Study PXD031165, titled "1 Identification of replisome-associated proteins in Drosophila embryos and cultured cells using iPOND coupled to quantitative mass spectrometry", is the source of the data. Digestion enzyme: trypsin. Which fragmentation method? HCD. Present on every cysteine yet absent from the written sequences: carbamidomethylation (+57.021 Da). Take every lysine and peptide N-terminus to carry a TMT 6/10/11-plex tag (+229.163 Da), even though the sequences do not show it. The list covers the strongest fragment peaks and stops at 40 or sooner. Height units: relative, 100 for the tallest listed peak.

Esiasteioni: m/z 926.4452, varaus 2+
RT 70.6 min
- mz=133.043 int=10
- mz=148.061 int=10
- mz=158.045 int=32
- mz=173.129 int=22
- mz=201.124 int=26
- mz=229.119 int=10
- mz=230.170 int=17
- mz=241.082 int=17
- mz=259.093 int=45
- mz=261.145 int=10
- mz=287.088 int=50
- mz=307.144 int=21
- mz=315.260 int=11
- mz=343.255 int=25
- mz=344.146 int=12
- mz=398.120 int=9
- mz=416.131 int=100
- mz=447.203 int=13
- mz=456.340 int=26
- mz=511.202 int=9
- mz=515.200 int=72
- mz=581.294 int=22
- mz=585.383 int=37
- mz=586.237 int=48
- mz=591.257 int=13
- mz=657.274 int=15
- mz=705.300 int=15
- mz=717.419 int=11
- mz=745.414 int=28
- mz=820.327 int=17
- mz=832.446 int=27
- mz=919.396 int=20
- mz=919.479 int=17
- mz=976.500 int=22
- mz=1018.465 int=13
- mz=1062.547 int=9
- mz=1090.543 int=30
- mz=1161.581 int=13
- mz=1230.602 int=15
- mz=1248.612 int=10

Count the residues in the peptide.
A total of 15 residues.

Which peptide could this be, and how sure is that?
1. IIECSSGNASIDDLE (prob. 99%)

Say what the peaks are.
[(133.043, "Imm-C(cam)"), (148.061, "y1"), (230.170, "whole tag"), (261.145, "y2"), (315.260, "a1"), (343.255, "b1"), (344.146, "IDD internal"), (456.340, "b2"), (585.383, "b3"), (717.419, "a4"), (745.414, "b4"), (832.446, "b5"), (919.479, "b6"), (976.500, "b7"), (1062.547, "a8"), (1090.543, "b8"), (1161.581, "b9"), (1230.602, "b10-H2O"), (1248.612, "b10")]

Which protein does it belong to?
LD34461p (Tom20, Q95RF6), residues 157 to 171.